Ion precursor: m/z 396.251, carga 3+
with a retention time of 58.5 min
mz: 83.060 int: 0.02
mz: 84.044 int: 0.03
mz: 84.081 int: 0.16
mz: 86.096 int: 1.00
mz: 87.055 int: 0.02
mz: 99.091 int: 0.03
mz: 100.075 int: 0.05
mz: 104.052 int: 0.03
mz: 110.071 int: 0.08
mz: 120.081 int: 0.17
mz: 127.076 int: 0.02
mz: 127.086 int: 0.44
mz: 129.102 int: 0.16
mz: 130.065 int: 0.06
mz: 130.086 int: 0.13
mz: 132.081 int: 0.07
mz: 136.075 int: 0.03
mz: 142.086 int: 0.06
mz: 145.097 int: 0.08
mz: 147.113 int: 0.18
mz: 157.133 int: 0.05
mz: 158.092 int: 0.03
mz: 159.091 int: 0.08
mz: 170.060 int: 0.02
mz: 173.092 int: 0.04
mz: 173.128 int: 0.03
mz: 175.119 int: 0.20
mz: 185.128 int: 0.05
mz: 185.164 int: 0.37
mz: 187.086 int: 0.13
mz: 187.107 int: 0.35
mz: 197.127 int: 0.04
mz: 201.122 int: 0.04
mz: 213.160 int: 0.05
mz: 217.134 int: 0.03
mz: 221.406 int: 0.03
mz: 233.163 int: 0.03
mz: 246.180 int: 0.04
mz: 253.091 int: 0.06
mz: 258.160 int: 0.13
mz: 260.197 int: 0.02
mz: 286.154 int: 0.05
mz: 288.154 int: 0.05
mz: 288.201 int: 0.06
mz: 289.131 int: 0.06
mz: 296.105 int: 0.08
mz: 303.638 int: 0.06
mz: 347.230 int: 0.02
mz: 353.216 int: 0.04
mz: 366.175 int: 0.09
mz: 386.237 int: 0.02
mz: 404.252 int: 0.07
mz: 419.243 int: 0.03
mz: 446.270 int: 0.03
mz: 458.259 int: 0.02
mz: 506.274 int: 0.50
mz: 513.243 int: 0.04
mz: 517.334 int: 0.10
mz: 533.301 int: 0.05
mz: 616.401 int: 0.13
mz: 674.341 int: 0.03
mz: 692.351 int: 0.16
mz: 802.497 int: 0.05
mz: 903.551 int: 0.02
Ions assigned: 84.081 immonium K-NH3, 86.096 immonium L/I, 129.102 y1-H2O, 130.086 y1-NH3, 147.113 y1, 185.164 a2, 213.160 b2, 246.180 y2, 347.230 y3, 386.237 y4-H2O, 404.252 y4, 458.259 internal-ATK[+58.0055]V, 517.334 y5, 616.401 y6, 802.497 y7, 903.551 y8
Shortlist:
- VIATK[+58.0055]VLGTVK: 35%
- VLATK[+58.0055]VLGTVK: 35%
Measured neutral mass: 1185.731 Da

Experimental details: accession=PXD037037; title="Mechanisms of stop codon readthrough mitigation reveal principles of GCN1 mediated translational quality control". Species listed for the study: Caenorhabditis elegans and Homo sapiens. Protease for the digest: trypsin. The instrument was Q Exactive HF, and the fragmentation method was HCD.